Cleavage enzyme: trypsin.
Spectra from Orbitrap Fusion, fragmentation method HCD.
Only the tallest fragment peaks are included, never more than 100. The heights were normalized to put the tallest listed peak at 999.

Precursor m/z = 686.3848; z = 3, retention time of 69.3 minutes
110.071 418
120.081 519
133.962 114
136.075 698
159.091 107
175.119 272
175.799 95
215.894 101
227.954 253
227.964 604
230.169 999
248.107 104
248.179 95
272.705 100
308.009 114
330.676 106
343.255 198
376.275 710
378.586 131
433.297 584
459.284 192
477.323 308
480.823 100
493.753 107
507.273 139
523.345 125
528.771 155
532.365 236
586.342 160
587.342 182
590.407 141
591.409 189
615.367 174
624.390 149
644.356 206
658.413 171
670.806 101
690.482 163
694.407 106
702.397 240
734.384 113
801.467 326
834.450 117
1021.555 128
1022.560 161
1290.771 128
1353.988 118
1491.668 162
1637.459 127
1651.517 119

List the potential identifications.
[+229.1629]-ISANSVYGFTGAQVGK[+229.1629]
Certainty: 99%

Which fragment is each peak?
120.081 (F immonium), 136.075 (Y immonium), 230.169 (cleaved tag), 343.255 (b1), 376.275 (y1), 433.297 (y2), 532.365 (y3), 615.367 (b4), 702.397 (b5), 801.467 (b6), 1021.555 (b8), 1022.560 (b8 13C)

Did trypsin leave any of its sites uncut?
None were missed.

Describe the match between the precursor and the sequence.
m/z (calc) = 686.3859; error = -1.6 ppm.

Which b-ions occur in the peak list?
b1, b4, b5, b6 and b8.

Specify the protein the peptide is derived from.
DNA polymerase delta catalytic subunit (PolD1, P54358), residues 684 to 699.